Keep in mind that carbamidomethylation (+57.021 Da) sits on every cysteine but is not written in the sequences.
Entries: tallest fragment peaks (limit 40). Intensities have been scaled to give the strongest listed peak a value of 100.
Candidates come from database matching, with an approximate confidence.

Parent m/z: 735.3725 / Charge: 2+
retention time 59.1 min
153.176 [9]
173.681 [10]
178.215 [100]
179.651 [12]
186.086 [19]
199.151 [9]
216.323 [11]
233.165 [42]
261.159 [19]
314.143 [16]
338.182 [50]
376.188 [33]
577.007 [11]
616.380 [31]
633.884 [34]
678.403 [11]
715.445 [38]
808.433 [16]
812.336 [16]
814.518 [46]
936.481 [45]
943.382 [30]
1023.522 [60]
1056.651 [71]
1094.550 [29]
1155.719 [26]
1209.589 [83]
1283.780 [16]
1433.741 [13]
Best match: FLDASGAK(gg)LDYR
Conf.: almost certain
Other candidates: none close
Modified residues: a diglycine remnant of ubiquitin on K8 | Formula: C65H100N18O21 | Calculated mass: 1468.7310 Da | Matched intensity: 42% | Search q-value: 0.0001 | Precursor neutral mass: 1468.730 Da | Order not shown by the fragments: F1-L2, G6-A7, K8-D10, Y11-R12
Explained peaks:
- 233.165: a2
- 261.159: b2
- 338.182: y2
- 376.188: b3
- 808.433: y5
- 936.481: y7
- 1023.522: y8
- 1094.550: y9
- 1209.589: y10

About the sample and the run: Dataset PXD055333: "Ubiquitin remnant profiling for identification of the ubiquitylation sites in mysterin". Taxonomy: Homo sapiens. Recorded for this sample: strain: HEK293T; material: cells; extract: K-ε-GG ubiquitin remnant peptide enrichment. For digestion, trypsin was used. Instrument = Orbitrap Fusion Lumos; fragmentation = HCD.